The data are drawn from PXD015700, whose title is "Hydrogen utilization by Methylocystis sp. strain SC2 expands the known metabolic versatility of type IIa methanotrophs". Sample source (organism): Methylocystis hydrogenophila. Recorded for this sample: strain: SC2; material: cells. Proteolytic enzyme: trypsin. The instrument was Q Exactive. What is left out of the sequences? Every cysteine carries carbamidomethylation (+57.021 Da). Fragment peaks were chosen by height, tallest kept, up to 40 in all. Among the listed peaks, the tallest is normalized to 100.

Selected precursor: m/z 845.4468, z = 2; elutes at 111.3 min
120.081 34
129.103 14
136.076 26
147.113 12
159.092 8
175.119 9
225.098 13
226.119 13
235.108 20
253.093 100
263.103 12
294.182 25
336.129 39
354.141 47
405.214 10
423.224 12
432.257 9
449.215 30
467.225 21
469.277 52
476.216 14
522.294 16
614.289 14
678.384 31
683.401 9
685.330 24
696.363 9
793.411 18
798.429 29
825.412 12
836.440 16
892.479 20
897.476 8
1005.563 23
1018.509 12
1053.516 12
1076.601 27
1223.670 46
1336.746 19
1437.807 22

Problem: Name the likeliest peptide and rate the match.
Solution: DHTLFALVDGVVEFK
Confidence in the match: 0.99

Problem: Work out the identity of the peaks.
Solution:
120.08: immonium F
129.10: y1-H2O
147.11: y1
225.10: a2
253.09: b2
294.18: y2
336.13: b3-H2O
354.14: b3
405.21: y3-H2O
423.22: y3
449.22: b4-H2O
467.23: b4
522.29: y4
614.29: b5
678.38: y6
685.33: b6
793.41: y7
836.44: prec-H2O++
892.48: y8
897.48: b8
1005.56: y9
1076.60: y10
1223.67: y11
1336.75: y12
1437.81: y13

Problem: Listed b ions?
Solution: b2, b3, b4, b5, b6 and b8.